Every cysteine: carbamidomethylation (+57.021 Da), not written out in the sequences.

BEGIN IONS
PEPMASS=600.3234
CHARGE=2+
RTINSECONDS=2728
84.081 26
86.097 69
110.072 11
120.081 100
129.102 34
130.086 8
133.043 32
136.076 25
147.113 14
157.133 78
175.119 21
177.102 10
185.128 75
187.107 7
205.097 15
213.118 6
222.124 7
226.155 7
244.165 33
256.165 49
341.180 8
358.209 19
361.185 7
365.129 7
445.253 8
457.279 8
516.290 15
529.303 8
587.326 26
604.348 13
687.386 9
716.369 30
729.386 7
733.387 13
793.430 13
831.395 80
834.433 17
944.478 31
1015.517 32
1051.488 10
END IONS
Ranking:
- ALAIDEAANGVR: 99%
PTMs: none; Chemical formula: C50H86N16O18; Error: +1.4 ppm; Explained intensity: 52%; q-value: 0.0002; Precursor neutral mass: 1198.632 Da; Order not shown by the fragments: A1-L2, N9-V11
Matched peaks: 831.395 y8 | 157.133 a2 | 185.128 b2 | 86.097 immonium L/I | 256.165 b3 | 1015.517 y10 | 944.478 y9 | 716.369 y7 | 587.326 y6 | 175.119 y1 | 516.290 y5 | 445.253 y4
Probable co-eluting peptide: FGCTEFVNPK (2+, m/z 599.78): 147.113 y1 | 205.097 b2 | 244.165 y2 | 358.209 y3 | 365.129 b3 | 457.279 y4 | 604.348 y5 | 733.387 y6 | 834.433 y7 | 1051.488 y9

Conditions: The sample comes from Dreissena polymorpha. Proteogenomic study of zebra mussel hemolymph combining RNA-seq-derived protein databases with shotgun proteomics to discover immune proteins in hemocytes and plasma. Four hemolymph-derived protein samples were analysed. Proteins were proteolysed with trypsin. Acquisition was done on Q Exactive.